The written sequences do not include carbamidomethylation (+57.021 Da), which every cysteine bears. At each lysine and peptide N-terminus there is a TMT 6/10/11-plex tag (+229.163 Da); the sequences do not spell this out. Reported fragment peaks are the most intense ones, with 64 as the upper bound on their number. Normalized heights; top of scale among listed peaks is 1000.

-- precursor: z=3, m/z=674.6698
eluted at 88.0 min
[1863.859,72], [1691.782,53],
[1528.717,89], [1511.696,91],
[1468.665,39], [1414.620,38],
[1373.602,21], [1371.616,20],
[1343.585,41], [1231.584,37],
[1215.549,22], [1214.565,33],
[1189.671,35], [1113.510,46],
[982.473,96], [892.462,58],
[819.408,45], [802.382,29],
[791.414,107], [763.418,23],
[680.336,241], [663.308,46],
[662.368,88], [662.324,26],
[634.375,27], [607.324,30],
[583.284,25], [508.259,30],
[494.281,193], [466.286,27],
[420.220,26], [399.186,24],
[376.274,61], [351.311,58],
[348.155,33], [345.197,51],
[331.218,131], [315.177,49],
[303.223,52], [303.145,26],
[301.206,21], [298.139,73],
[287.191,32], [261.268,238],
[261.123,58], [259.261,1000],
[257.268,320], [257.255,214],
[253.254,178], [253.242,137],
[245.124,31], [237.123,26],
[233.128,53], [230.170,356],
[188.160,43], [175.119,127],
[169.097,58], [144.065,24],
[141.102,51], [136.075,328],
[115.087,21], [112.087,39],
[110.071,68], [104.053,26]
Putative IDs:
* TYPAETMYRPYSASR, probability 99%
Modifications: only the fixed ones; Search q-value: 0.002; Protein: Uncharacterized protein (MGAL_10B078182, A0A8B6EXX3); Position in protein: 255-269; Observed mass: 2020.988 Da
Peaks accounted for: 175.119 -> y(1), 420.220 -> y(4), 583.284 -> y(5), 680.336 -> y(6), 1231.584 -> y(10), 1528.717 -> y(13), 1691.782 -> y(14), 331.218 -> b(1), 494.281 -> b(2), 662.368 -> b(4), 791.414 -> b(5), 892.462 -> b(6), 245.124 -> y(2)-17, 315.177 -> y(3)-18, 662.324 -> y(6)-18, 663.308 -> y(6)-17, 819.408 -> y(7)-17, 982.473 -> y(8)-17, 1113.510 -> y(9)-17, 1214.565 -> y(10)-17, 1511.696 -> y(13)-17, 303.223 -> a(1), 466.286 -> a(2), 634.375 -> a(4), 763.418 -> a(5), 298.139 -> internal PAE, 348.155 -> internal PYS, 399.186 -> internal PAET, 104.053 -> imm. M, 112.087 -> imm. R-17, 136.075 -> imm. Y, 230.170 -> cleaved tag

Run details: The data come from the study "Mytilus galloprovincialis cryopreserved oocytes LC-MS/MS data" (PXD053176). The material is from Mytilus galloprovincialis. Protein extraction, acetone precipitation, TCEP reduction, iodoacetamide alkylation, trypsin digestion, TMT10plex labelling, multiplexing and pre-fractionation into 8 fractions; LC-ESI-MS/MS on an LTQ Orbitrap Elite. Sample conditions: material: oocytes; multiplexed conditions: seawater control, DMSO 1.5 M, ethylene glycol 1.5 M, each cryoprotectant with flash freezing or monitored slow freezing; fraction: 3. Digestion: trypsin. Mass spectrometer used: LTQ Orbitrap Elite.